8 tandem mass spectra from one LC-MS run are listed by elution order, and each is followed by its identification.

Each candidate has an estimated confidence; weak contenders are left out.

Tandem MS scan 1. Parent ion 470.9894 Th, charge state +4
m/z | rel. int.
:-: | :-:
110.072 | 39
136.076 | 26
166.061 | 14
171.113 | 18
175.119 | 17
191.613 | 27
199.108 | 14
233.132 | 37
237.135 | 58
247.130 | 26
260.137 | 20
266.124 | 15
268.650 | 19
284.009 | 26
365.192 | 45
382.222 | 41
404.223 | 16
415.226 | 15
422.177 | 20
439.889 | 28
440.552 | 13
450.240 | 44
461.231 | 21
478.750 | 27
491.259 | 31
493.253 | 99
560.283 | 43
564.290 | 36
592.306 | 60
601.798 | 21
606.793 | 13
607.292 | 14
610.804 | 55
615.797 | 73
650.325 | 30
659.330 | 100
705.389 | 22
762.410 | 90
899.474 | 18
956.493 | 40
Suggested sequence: VHQQAPTYGHGLTSTQR (confident, 99%)
Error: -0.2 ppm
Interpreted peaks: 110.072 (Imm-H), 136.076 (Imm-Y), 171.113 (int GL), 175.119 (y1), 199.108 (int PT), 237.135 (b2), 247.130 (b4^2+), 266.124 (int HQ), 365.192 (b3), 404.223 (y3), 439.889 (y12^3+), 450.240 (y8^2+), 478.750 (y9^2+), 491.259 (y4), 493.253 (b4), 560.283 (y10^2+), 564.290 (b5), 592.306 (y5), 601.798 (y11-H2O^2+), 610.804 (y11^2+), 650.325 (y12-H2O^2+), 659.330 (y12^2+), 705.389 (y6), 762.410 (y7), 899.474 (y8), 956.493 (y9)

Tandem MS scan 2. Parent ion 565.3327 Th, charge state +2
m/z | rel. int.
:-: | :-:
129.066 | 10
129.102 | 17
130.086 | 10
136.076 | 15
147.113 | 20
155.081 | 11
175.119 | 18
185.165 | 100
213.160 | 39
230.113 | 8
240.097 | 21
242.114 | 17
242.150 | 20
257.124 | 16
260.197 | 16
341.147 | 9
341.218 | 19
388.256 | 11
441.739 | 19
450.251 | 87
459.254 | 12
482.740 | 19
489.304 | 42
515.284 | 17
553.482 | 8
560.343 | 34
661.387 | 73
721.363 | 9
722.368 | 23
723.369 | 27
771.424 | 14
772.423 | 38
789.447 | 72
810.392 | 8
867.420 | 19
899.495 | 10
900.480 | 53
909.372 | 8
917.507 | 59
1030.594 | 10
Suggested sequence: VLQQTATQIK (confident, 99%)
Error: +0.5 ppm
Interpreted peaks: 129.102 (y1-H2O), 130.086 (y1-NH3), 147.113 (y1), 185.165 (a2), 213.160 (b2), 230.113 (int QT), 242.150 (int LQ), 257.124 (int QQ), 260.197 (y2), 341.218 (b3), 388.256 (y3), 450.251 (y8-H2O^2+), 459.254 (y8^2+), 489.304 (y4), 560.343 (y5), 661.387 (y6), 772.423 (y7-NH3), 789.447 (y7), 899.495 (y8-H2O), 900.480 (y8-NH3), 917.507 (y8), 1030.594 (y9)

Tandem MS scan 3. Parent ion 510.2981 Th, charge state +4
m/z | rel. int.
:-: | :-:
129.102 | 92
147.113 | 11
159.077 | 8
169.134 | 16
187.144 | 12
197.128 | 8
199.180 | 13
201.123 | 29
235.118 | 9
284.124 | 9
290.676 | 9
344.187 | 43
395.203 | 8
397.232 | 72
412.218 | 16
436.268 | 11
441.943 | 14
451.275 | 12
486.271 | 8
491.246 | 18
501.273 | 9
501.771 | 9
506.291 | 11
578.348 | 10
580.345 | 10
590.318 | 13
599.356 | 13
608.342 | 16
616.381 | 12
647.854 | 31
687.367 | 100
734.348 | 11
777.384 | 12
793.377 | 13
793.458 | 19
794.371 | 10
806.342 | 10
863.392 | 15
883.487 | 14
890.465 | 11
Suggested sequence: KFVQLKPGEKPVPVDQTK (fairly confident, 90%)
Error: +0.5 ppm
Interpreted peaks: 129.102 (y1-H2O), 147.113 (y1), 284.124 (int PGE), 344.187 (y6^2+), 412.218 (int KPGE), 451.275 (b12^3+), 486.271 (b4-NH3), 491.246 (y4), 506.291 (y9^2+), 578.348 (b10^2+), 590.318 (y5), 599.356 (b5-NH3), 608.342 (int PGEKPV), 616.381 (b5), 647.854 (y12^2+), 687.367 (y6), 883.487 (y8)

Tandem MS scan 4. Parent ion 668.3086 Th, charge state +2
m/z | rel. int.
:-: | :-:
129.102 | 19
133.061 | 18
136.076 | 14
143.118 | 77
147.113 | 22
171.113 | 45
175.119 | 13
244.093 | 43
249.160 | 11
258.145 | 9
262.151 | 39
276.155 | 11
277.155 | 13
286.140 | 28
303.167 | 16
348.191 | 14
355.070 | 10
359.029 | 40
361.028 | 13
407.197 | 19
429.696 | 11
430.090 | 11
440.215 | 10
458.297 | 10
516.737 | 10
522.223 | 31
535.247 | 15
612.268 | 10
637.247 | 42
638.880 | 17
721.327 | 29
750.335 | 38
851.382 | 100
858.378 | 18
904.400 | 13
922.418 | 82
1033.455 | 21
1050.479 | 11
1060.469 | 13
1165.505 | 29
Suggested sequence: GLDQATLDDMEK (confident, 99%)
Error: +0.2 ppm
Interpreted peaks: 129.102 (y1-H2O), 143.118 (a2), 147.113 (y1), 171.113 (b2), 244.093 (int DQ), 258.145 (a3), 276.155 (y2), 286.140 (b3), 407.197 (y3), 516.737 (y9-H2O^2+), 522.223 (y4), 637.247 (y5), 750.335 (y6), 851.382 (y7), 904.400 (y8-H2O), 922.418 (y8), 1033.455 (y9-NH3), 1050.479 (y9), 1060.469 (b10), 1165.505 (y10)

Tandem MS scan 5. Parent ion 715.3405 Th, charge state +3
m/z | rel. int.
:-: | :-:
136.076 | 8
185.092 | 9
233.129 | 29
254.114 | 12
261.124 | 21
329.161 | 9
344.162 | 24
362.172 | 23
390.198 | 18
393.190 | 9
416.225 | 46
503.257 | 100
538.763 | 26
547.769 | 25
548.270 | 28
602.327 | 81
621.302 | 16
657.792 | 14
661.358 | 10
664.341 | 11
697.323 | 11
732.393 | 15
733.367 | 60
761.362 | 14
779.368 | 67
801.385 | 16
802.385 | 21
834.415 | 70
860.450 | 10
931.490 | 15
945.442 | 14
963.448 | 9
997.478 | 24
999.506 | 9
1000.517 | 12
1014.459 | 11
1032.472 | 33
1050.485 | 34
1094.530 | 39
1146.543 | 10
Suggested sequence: ASPHGTLDPSSPYTMVSPSGR (confident, 99%)
Error: -0.3 ppm
Interpreted peaks: 136.076 (Imm-Y), 185.092 (int SP), 233.129 (int PY-CO), 261.124 (int PY), 344.162 (int PYT-H2O), 362.172 (int PYT), 393.190 (b4), 416.225 (y4), 503.257 (y5), 538.763 (y10-H2O^2+), 547.769 (y10^2+), 548.270 (y10^2+ isotope), 602.327 (y6), 621.302 (int PHGTLD), 664.341 (b7), 697.323 (b14-H2O^2+), 733.367 (y7), 761.362 (b8-H2O), 779.368 (b8), 834.415 (y8), 945.442 (b10-H2O), 963.448 (b10), 997.478 (y9), 1032.472 (b11-H2O), 1050.485 (b11), 1094.530 (y10)

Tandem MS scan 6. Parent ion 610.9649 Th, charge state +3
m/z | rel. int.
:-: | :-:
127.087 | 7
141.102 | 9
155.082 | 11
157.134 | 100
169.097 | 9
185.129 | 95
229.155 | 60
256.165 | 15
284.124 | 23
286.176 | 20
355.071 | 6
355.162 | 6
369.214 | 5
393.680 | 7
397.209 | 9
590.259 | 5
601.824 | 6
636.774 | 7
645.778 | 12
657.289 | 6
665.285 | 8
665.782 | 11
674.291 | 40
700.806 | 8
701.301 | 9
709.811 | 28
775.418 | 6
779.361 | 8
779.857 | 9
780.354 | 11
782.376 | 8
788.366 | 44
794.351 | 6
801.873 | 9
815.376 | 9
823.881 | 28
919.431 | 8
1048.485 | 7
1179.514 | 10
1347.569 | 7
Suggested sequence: ALAPADLMEHHSGSQGPL (fairly confident, 90%)
Error: -0.1 ppm
Interpreted peaks: 127.087 (int GP-CO), 141.102 (int AP-CO), 155.082 (int GP), 157.134 (a2), 169.097 (int AP), 185.129 (b2), 229.155 (y2), 256.165 (b3), 284.124 (int PAD), 286.176 (y3), 355.162 (int APAD), 397.209 (y4-NH3), 590.259 (y11^2+), 657.289 (int PADLME), 779.361 (y15-H2O^2+), 779.857 (y15-NH3^2+), 780.354 (y15-NH3^2+ isotope), 782.376 (y8), 788.366 (y15^2+), 801.873 (b16^2+), 815.376 (y16-NH3^2+), 823.881 (y16^2+), 919.431 (y9), 1048.485 (y10), 1179.514 (y11)

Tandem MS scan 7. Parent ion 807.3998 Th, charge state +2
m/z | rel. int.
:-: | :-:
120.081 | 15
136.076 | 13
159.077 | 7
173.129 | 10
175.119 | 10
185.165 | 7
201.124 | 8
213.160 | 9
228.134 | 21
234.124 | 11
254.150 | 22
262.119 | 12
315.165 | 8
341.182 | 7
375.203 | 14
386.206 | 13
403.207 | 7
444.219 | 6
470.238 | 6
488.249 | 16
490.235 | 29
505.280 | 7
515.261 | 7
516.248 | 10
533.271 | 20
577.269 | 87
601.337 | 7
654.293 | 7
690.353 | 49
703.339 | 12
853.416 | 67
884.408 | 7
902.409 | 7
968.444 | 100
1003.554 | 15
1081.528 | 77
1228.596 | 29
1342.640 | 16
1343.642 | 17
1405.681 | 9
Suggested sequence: ASLNFLDYISSNNR (confident, 99%)
Error: +0.3 ppm
Interpreted peaks: 120.081 (Imm-F), 136.076 (Imm-Y), 159.077 (b2), 173.129 (int SL-CO), 175.119 (y1), 201.124 (int SL), 228.134 (int LN), 234.124 (int NF-CO), 254.150 (b3-H2O), 262.119 (int NF), 315.165 (int SLN), 375.203 (int LNF), 386.206 (b4), 403.207 (y3), 490.235 (y4), 505.280 (a5), 515.261 (b5-H2O), 516.248 (b5-NH3), 533.271 (b5), 577.269 (y5), 690.353 (y6), 853.416 (y7), 968.444 (y8), 1081.528 (y9), 1228.596 (y10), 1342.640 (y11), 1343.642 (y11 isotope)

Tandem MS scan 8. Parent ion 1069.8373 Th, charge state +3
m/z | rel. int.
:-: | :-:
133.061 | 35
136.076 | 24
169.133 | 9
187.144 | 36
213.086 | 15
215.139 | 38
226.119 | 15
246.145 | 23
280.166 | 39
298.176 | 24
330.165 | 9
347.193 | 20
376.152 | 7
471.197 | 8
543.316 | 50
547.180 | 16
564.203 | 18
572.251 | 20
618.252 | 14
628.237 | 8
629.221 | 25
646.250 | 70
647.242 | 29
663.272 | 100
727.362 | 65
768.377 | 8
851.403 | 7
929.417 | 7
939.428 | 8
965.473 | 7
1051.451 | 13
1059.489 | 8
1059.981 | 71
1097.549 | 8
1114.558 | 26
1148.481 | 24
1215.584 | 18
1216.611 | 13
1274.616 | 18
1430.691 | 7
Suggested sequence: DGYNNVPSVGSLADPDYLNTPQMNTPVTLN picked at isotope +1 (fairly confident, 90%)
Interpreted peaks: 133.061 (y1), 136.076 (Imm-Y), 187.144 (int TL-CO), 213.086 (int DP), 215.139 (int TL), 226.119 (int PQ), 246.145 (y2), 280.166 (int TPV-H2O), 298.176 (int TPV), 330.165 (y3-NH3), 347.193 (y3), 376.152 (int PDY), 543.316 (y5), 547.180 (b5-NH3), 564.203 (b5), 572.251 (int PQMNT), 646.250 (b6-NH3), 663.272 (b6), 929.417 (b9-NH3), 1097.549 (y10-NH3), 1114.558 (y10), 1274.616 (b13)

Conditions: Derived from Homo sapiens. The spectra were recorded with HCD fragmentation.